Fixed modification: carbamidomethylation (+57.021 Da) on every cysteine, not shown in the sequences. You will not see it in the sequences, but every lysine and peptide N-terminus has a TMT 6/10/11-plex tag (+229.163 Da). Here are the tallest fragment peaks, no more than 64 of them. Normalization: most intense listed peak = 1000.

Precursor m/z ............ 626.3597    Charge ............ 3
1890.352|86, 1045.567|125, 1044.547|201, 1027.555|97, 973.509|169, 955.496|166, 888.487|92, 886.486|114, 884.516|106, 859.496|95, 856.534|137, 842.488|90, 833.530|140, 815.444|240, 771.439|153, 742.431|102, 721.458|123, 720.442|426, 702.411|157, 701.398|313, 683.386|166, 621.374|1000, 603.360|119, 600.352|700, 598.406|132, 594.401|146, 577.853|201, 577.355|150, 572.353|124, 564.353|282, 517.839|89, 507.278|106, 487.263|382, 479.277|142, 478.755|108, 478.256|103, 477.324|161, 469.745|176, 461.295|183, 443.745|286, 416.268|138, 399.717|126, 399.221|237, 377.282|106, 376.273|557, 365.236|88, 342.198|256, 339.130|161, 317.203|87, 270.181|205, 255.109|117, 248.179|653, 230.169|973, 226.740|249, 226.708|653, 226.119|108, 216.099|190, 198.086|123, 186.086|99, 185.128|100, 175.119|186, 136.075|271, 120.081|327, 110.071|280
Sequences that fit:
#1 ADAITNASAIVGSTK (0.99)
Chemical formula: C75[13C]8H143N19[15N]2O27
Intensity explained: 52%
Neutral mass: 1876.057 Da
Labelled peaks: 185.13 is internal AI | 186.09 is internal NA | 198.09 is internal TN-H2O | 216.10 is internal TN | 230.17 is tag ion | 270.18 is internal IVG | 376.27 is y1 | 377.28 is y1 isotope | 477.32 is y2 | 487.26 is b3 | 564.35 is y3 | 572.35 is a4 | 600.35 is b4 | 603.36 is y4-H2O | 621.37 is y4 | 683.39 is b5-H2O | 701.40 is b5 | 702.41 is b5 isotope | 720.44 is y5 | 815.44 is b6 | 833.53 is y6 | 886.49 is b7 | 955.50 is b8-H2O | 973.51 is b8 | 1044.55 is b9 | 1045.57 is b9 isotope

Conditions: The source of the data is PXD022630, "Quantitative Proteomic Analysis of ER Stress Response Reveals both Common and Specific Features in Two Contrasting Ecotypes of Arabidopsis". Sample origin: Arabidopsis thaliana. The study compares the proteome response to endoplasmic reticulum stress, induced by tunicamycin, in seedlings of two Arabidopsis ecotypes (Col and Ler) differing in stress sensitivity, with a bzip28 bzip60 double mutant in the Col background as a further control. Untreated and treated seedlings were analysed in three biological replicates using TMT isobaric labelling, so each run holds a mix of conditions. Sample conditions: material: whole seedlings. Cleavage enzyme: trypsin. Mass spectrometer: Q Exactive. Fragmentation method: HCD.